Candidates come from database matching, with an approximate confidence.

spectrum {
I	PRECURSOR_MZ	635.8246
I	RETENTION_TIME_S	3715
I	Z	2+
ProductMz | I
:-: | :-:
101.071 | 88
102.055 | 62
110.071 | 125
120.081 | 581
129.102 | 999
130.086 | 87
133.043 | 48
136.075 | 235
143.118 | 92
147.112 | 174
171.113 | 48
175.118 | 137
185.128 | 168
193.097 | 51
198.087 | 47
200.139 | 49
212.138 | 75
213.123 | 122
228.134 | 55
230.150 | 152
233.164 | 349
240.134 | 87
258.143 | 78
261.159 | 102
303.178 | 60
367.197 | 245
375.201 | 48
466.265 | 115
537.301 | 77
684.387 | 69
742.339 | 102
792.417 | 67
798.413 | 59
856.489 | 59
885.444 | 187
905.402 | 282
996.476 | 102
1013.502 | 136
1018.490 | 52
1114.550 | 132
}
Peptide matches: {"[Carbamidomethyl]-VTQSNFAVGYK": "85%"}
Calculated monoisotopic mass: 1269.6354 Da
Error: -0.6 ppm
Bond coverage: 8 of 10
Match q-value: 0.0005
Protein match: Non-selective voltage-gated ion channel VDAC1 (Vdac1, Q60932)
Location: 177-187
Taxon: Mus musculus
Order not shown by the fragments: N5-F6, G9-Y10
Explained peaks: 129.102 = a1 | 120.081 = imm F | 367.197 = y3 | 136.075 = imm Y | 885.444 = y8 | 147.112 = y1 | 230.150 = a2 | 1013.502 = y9 | 1114.550 = y10 | 466.265 = y4 | 996.476 = y9-NH3 | 143.118 = int AV-CO | 101.071 = imm Q | 130.086 = y1-NH3 | 240.134 = b2-H2O | 258.143 = b2 | 537.301 = y5 | 798.413 = y7 | 228.134 = int AVG | 171.113 = int AV | 375.201 = int FAVG

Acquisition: organism=Mus musculus. For digestion, trypsin was used. Acquired on Q Exactive Plus with HCD.